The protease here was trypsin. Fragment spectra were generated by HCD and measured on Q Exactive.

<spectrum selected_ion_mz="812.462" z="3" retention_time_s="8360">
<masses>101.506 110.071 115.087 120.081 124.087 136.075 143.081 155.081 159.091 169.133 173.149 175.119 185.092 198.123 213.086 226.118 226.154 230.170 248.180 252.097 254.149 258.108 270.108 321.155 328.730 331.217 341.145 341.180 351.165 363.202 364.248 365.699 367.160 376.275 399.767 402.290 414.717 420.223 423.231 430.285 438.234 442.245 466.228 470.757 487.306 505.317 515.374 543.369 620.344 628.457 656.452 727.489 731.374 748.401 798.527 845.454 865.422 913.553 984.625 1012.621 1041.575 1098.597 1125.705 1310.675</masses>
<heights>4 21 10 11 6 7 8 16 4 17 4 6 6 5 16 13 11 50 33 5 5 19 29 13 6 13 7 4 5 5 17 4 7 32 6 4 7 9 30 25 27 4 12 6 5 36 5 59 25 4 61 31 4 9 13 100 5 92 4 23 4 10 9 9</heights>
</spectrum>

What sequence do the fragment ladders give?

The precursor is at m/z 812.462, its charge is 3+, and its neutral mass is 2434.364 Da.

From a start of water plus a proton (19.018), the y ions read from the C-terminal end:
y1 376.275: +357.257 = K(+229.16)
y2 505.317: +129.042 = E
y3 620.344: +115.027 = D
y4 748.401: +128.057 = Q
y5 845.454: +97.053 = P
y7 1041.575: +196.121 = a gap (could be P + V, in either order)
y8 1098.597: +57.022 = G
y10 1310.675: +212.078 = a gap (could be D + P, in either order)
The last y ion falls 1124.70 short of MH+, which corresponds to residues not identified by this step

For the b series, read from the N-terminus and start from a proton (1.007):
b1 331.217: +330.210 = T with the terminal +229.16
b2 430.285: +99.068 = V
b3 543.369: +113.084 = L/I
b4 656.452: +113.083 = L/I
b5 727.489: +71.037 = A
b6 798.527: +71.038 = A
b7 913.553: +115.026 = D
b8 1012.621: +99.068 = V
b9 1125.705: +113.084 = L/I

That gives (tmt)-TVLLAADVL[212.078]G[196.121]PQDEK(tmt); these steps do not settle the rest. I and L are not distinguished.

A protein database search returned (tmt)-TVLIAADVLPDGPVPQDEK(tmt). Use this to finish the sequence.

212.078: PD, 212.080 by calculation
196.121: PV, 196.121 by calculation
Peptide mass: 2434.372 Da (calculated).

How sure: 0.99
Assigned peaks: {"y1": 376.275, "y2": 505.317, "y3": 620.344, "y4": 748.401, "y5": 845.454, "y5(2+)": 423.231, "y7": 1041.575, "y8": 1098.597, "y10": 1310.675, "b1": 331.217, "b2": 430.285, "b3": 543.369, "b4": 656.452, "b5": 727.489, "b6": 798.527, "b7": 913.553, "b8": 1012.621, "b9": 1125.705, "y2-18": 487.306, "y4-17": 731.374, "y4-18(2+)": 365.699, "y5-17(2+)": 414.717, "a2": 402.290, "a3": 515.374, "a4": 628.457, "a8": 984.625, "internal-AA-28": 115.087, "internal-AA": 143.081, "internal-GP": 155.081, "internal-PD-28": 185.092, "internal-PQ-28": 198.123, "internal-PD": 213.086, "internal-PQ": 226.118, "internal-GPV": 254.149, "internal-AAD": 258.108, "internal-PDG": 270.108, "internal-PQD": 341.145, "internal-PDGP": 367.160, "internal-PDGPV": 466.228, "whole tag": 230.170}